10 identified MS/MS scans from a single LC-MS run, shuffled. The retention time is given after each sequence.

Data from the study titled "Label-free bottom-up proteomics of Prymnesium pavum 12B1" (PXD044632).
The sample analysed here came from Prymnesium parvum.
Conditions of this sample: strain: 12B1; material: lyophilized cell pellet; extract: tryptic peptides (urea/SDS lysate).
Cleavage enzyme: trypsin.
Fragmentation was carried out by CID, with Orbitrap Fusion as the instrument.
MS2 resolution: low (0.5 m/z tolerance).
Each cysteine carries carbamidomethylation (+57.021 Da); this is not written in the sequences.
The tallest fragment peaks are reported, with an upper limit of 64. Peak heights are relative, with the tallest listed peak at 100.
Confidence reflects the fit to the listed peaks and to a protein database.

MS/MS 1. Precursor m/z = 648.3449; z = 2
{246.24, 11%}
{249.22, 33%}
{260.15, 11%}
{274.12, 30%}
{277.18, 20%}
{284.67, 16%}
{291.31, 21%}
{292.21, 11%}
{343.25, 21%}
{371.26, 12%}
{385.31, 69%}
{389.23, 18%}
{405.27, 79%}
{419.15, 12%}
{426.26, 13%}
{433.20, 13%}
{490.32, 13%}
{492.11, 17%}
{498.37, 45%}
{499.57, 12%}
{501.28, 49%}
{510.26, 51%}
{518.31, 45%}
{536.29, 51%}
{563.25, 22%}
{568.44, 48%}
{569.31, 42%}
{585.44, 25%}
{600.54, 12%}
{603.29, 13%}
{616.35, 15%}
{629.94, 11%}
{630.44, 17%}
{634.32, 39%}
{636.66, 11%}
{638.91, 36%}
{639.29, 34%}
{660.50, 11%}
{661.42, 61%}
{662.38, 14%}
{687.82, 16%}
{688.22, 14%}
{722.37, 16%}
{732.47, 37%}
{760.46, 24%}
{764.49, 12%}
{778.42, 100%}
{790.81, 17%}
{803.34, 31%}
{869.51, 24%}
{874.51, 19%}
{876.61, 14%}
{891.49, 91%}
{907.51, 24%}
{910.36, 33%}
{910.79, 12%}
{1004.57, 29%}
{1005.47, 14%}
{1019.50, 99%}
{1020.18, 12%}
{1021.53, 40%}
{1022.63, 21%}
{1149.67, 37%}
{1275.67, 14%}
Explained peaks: 249.22 -> a2, 260.15 -> y2, 277.18 -> b2, 371.26 -> y3-H2O, 389.23 -> y3, 405.27 -> b3, 490.32 -> a4, 501.28 -> b4-NH3, 510.26 -> y8++, 518.31 -> b4, 536.29 -> y4, 639.29 -> p-H2O++, 760.46 -> b6, 778.42 -> y6, 874.51 -> y7-NH3, 891.49 -> y7, 907.51 -> b7, 1019.50 -> y8, 1149.67 -> b9
Ranking:
1. LYQLELM(ox)ELK (secure)
RT (min): 101.2

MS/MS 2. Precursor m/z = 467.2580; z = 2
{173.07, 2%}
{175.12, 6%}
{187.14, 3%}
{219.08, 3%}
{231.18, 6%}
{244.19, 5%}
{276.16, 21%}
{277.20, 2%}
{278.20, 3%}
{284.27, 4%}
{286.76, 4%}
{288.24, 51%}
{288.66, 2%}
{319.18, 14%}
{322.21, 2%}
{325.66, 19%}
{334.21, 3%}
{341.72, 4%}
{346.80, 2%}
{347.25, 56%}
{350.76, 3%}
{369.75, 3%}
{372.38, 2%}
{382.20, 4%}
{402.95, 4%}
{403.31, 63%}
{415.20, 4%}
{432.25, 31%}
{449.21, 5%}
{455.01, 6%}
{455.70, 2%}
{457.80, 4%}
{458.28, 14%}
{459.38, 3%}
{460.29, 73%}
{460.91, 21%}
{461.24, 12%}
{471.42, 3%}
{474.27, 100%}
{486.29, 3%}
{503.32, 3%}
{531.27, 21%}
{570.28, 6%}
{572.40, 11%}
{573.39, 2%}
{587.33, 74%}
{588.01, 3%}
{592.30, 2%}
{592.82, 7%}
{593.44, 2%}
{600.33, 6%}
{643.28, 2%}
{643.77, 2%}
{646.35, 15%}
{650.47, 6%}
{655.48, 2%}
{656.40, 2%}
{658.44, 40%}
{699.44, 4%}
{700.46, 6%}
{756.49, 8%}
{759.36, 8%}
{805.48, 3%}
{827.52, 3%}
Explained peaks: 175.12 -> y1, 276.16 -> b3, 288.24 -> y2, 319.18 -> a4, 347.25 -> b4, 403.31 -> y3, 458.28 -> p-H2O++, 460.29 -> b5, 474.27 -> y4, 503.32 -> a6, 531.27 -> b6, 587.33 -> y5, 646.35 -> b7, 658.44 -> y6, 759.36 -> b8, 805.48 -> y7
Ranking:
1. AGFAIADIR (secure)
RT (min): 77.4

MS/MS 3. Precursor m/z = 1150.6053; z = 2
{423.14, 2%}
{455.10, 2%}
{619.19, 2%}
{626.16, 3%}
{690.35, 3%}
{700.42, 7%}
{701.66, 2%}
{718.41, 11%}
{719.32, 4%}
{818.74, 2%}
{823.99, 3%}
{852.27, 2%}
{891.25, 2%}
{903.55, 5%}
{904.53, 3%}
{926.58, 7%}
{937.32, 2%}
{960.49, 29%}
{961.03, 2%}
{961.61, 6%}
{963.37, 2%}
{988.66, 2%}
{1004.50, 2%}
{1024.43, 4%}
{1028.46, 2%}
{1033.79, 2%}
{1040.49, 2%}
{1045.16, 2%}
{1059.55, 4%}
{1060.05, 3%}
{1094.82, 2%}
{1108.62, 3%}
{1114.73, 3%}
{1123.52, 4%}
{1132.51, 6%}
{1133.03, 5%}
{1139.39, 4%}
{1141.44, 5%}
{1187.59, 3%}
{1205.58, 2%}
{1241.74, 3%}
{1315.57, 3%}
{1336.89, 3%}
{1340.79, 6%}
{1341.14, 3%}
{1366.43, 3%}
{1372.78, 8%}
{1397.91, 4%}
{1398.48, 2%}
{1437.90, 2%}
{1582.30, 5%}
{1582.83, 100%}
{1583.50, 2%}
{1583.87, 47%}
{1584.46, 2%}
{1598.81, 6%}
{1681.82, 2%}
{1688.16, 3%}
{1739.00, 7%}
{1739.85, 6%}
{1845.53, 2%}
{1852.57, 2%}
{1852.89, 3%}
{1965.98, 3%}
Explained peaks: 690.35 -> a7, 700.42 -> b7-H2O, 718.41 -> b7, 719.32 -> b7 M+1, 903.55 -> y9, 904.53 -> y9 M+1, 960.49 -> y10, 1059.55 -> y11, 1187.59 -> y13, 1241.74 -> b14, 1340.79 -> b15, 1372.78 -> y16, 1397.91 -> b16, 1582.83 -> y18, 1739.00 -> y20, 1739.85 -> y20 M+1, 1852.89 -> b21, 1965.98 -> b22
Ranking:
1. FIDSVGVPLGGAGAVGPGTEALTSK (secure)
RT (min): 97.4

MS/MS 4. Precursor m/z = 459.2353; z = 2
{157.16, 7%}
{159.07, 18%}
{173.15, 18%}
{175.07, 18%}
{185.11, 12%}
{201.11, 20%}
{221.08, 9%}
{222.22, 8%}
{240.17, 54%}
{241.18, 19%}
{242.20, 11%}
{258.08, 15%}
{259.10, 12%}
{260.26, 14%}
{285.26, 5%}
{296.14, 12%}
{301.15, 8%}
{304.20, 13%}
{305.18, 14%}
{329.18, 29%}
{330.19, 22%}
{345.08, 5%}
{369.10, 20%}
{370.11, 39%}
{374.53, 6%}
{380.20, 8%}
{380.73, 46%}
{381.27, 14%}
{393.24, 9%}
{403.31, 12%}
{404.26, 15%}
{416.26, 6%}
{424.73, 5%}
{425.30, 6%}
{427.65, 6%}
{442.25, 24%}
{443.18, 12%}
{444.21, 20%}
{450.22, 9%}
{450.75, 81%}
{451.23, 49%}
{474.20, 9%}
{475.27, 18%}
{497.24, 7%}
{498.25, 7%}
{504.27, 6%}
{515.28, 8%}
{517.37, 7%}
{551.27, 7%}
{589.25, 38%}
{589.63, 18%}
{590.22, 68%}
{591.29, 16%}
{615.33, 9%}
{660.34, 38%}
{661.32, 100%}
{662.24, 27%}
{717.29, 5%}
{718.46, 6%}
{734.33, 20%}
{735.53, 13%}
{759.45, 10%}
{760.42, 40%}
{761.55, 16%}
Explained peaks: 157.16 -> y1-H2O, 159.07 -> b2, 175.07 -> y1, 240.17 -> b3-H2O, 258.08 -> b3, 304.20 -> y2, 329.18 -> b4, 380.20 -> y7++, 403.31 -> y3, 416.26 -> a5, 444.21 -> b5, 450.22 -> p-H2O++, 474.20 -> y4, 497.24 -> b6-H2O, 515.28 -> b6, 589.25 -> y5, 660.34 -> y6, 759.45 -> y7
Ranking:
1. ASVADAVER (secure)
RT (min): 31.3

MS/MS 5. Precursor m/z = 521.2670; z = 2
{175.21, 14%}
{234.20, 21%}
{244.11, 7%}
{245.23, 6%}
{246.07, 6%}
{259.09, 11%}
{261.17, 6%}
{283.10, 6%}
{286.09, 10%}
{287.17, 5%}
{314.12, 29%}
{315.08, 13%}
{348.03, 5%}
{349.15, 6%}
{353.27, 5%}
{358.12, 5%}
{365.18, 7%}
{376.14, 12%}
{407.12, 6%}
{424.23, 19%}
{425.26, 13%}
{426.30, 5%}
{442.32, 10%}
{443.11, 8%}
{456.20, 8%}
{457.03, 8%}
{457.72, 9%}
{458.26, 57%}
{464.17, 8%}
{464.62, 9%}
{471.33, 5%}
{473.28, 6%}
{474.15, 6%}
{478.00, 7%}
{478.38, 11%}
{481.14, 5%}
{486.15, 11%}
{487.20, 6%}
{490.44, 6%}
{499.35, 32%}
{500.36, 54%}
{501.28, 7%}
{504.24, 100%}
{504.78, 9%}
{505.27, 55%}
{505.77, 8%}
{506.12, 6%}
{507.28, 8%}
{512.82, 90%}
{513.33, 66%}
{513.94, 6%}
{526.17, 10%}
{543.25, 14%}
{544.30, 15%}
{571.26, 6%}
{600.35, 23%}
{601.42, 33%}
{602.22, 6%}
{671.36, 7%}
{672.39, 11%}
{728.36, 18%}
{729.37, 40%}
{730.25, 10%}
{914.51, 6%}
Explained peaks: 234.20 -> y2, 286.09 -> a5, 314.12 -> b5, 353.27 -> b6-H2O, 424.23 -> b7-H2O, 442.32 -> b7, 457.72 -> y11++, 499.35 -> y5, 543.25 -> b8, 600.35 -> y6, 671.36 -> y7, 728.36 -> y8
Ranking:
1. GAGGAGATPPASK (secure)
RT (min): 9.3

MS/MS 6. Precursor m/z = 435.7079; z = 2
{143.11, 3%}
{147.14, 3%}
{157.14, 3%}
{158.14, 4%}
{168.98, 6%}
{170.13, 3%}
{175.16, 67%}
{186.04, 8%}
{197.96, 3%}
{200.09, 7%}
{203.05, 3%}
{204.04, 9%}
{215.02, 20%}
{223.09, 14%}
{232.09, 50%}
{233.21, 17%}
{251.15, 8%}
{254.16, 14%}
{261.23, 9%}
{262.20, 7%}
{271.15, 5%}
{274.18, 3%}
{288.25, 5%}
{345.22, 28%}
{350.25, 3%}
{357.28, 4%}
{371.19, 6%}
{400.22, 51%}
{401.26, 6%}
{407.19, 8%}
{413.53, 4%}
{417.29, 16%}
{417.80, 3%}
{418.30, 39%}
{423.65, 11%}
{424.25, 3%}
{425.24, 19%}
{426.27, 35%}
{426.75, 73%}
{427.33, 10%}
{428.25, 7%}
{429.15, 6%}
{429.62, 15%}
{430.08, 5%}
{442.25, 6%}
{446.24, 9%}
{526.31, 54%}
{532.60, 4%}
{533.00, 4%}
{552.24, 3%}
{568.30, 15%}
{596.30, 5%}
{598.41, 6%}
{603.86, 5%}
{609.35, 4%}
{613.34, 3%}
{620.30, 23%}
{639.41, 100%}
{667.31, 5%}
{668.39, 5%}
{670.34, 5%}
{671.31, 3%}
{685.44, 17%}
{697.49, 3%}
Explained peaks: 157.14 -> y1-H2O, 158.14 -> y1-NH3, 175.16 -> y1, 204.04 -> a2, 232.09 -> b2, 262.20 -> y2, 345.22 -> b3, 400.22 -> y6++, 407.19 -> y3-H2O, 425.24 -> y3, 426.75 -> p-H2O++, 446.24 -> b4, 526.31 -> y4, 609.35 -> b5, 639.41 -> y5
Ranking:
1. ACLTYSR (secure)
RT (min): 27.3

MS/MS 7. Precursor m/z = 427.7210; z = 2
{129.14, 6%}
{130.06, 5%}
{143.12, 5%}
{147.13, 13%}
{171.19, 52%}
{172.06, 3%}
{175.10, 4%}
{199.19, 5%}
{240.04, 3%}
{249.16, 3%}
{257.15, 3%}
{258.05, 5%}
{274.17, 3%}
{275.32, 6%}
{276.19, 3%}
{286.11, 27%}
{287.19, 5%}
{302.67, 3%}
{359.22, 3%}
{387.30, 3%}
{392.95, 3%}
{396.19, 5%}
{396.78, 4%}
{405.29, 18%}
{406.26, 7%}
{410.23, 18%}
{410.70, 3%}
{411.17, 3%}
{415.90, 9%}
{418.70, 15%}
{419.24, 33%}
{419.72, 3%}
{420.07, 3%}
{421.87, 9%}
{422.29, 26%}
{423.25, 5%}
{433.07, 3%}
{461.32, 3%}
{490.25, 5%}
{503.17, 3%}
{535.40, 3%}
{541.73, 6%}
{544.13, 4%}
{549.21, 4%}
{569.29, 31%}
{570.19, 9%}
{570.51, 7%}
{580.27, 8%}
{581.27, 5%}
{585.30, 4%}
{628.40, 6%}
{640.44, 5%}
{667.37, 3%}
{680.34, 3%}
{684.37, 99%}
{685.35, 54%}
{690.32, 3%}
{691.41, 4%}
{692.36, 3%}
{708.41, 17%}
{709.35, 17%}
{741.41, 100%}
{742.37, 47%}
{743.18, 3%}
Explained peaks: 129.14 -> y1-H2O, 143.12 -> a2, 147.13 -> y1, 171.19 -> b2, 257.15 -> y2-H2O, 275.32 -> y2, 286.11 -> b3, 405.29 -> y3-NH3 or a4, 418.70 -> p-H2O++, 422.29 -> y3, 423.25 -> y3 M+1, 569.29 -> y4, 570.19 -> y4 M+1, 580.27 -> b5, 667.37 -> y5-NH3, 680.34 -> a6, 684.37 -> y5, 685.35 -> y5 M+1, 690.32 -> b6-H2O, 691.41 -> b6-NH3, 708.41 -> b6, 741.41 -> y6, 742.37 -> y6 M+1
Ranking:
1. LGDFFQK (secure)
RT (min): 66.3

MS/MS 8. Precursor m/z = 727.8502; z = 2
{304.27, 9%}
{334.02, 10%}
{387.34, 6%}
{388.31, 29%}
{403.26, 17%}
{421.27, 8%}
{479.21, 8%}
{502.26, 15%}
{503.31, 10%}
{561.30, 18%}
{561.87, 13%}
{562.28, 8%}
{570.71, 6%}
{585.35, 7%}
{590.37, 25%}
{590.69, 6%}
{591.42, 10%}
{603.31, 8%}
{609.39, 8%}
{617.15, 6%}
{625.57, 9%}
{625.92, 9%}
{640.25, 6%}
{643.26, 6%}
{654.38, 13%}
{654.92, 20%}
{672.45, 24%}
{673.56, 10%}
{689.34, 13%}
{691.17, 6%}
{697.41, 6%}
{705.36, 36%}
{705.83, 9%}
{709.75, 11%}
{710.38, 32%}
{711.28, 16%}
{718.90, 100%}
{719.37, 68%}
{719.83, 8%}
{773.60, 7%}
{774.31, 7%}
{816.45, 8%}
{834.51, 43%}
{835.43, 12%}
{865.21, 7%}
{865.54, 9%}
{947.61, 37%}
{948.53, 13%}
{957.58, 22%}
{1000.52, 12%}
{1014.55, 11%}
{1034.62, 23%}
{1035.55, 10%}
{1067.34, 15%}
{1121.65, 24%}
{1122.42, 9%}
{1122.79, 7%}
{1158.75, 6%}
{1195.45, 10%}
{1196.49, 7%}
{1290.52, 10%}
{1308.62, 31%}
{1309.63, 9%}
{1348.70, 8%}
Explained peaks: 334.02 -> b3, 388.31 -> y3, 403.26 -> b4-H2O, 421.27 -> b4, 561.30 -> y10++, 590.37 -> y5, 603.31 -> b6-H2O, 625.92 -> y11++, 654.38 -> y12++, 705.36 -> y6, 718.90 -> p-H2O++, 816.45 -> y7-H2O, 834.51 -> y7, 835.43 -> y7 M+1, 865.54 -> b8, 947.61 -> y8, 948.53 -> y8 M+1, 1034.62 -> y9, 1035.55 -> y9 M+1, 1067.34 -> b10, 1121.65 -> y10, 1195.45 -> b11, 1196.49 -> b11 M+1, 1290.52 -> b12-H2O or y12-NH3, 1308.62 -> b12, 1309.63 -> b12 M+1
Ranking:
1. FGESSLEDSDKLK (secure)
RT (min): 52.9

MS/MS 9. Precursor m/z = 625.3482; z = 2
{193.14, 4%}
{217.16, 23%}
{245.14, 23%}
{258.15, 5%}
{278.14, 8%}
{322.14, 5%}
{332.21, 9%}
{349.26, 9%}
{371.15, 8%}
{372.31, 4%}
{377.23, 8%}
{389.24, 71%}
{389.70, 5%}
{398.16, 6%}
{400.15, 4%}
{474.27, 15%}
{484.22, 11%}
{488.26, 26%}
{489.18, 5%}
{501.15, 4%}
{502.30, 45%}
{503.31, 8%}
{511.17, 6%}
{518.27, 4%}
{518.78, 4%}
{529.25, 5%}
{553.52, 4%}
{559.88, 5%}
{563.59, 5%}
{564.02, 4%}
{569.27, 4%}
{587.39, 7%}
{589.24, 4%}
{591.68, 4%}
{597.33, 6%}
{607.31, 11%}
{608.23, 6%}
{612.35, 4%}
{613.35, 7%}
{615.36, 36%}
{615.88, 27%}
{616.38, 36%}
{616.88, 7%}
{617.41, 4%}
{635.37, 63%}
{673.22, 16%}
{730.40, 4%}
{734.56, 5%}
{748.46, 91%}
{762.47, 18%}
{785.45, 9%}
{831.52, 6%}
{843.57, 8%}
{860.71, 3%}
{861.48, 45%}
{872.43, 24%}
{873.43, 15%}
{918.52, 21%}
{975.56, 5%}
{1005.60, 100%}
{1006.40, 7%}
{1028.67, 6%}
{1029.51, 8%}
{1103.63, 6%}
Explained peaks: 217.16 -> a2, 245.14 -> b2, 258.15 -> y2-NH3, 332.21 -> b3, 389.24 -> y3 or b4, 474.27 -> a5, 484.22 -> b5-H2O, 488.26 -> y4, 489.18 -> y4 M+1, 502.30 -> b5, 559.88 -> y10++, 587.39 -> a6, 597.33 -> b6-H2O, 615.36 -> b6, 635.37 -> y5, 730.40 -> y6-H2O, 748.46 -> y6, 762.47 -> b7, 861.48 -> y7 or b8, 918.52 -> y8, 975.56 -> b9, 1005.60 -> y9, 1103.63 -> b10
Ranking:
1. MISGILFVNQK (secure)
RT (min): 89.2

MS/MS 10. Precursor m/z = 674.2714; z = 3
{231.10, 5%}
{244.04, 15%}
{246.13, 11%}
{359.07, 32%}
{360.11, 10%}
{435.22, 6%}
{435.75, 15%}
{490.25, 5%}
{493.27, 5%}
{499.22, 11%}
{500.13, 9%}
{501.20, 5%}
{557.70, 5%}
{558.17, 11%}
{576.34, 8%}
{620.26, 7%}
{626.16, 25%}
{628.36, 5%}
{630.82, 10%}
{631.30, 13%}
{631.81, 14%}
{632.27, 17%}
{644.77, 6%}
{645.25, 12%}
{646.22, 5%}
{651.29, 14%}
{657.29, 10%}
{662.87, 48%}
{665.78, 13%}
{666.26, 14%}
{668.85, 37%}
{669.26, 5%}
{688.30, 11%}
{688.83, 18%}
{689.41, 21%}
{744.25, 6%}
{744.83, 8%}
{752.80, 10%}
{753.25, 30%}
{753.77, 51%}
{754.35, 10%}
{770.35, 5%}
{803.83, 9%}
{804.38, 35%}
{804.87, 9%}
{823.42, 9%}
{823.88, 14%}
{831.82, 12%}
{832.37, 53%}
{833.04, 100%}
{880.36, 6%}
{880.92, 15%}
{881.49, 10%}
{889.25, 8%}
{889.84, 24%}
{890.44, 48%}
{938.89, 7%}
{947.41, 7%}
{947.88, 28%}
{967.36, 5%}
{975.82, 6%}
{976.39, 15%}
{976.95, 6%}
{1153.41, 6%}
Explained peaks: 244.04 -> b3, 246.13 -> y2, 359.07 -> b4, 360.11 -> b4 M+1, 435.22 -> y8++, 499.22 -> b6-H2O, 558.17 -> y5-H2O, 576.34 -> y5, 628.36 -> b7-H2O, 630.82 -> y11++, 631.81 -> y17+++, 688.30 -> y12++, 752.80 -> y13++, 770.35 -> y7, 803.83 -> y14++, 823.88 -> b16++, 831.82 -> y15++, 889.84 -> y16++
Ranking:
1. AGDDGTEDFEDVGHSNEAR (secure)
RT (min): 49.5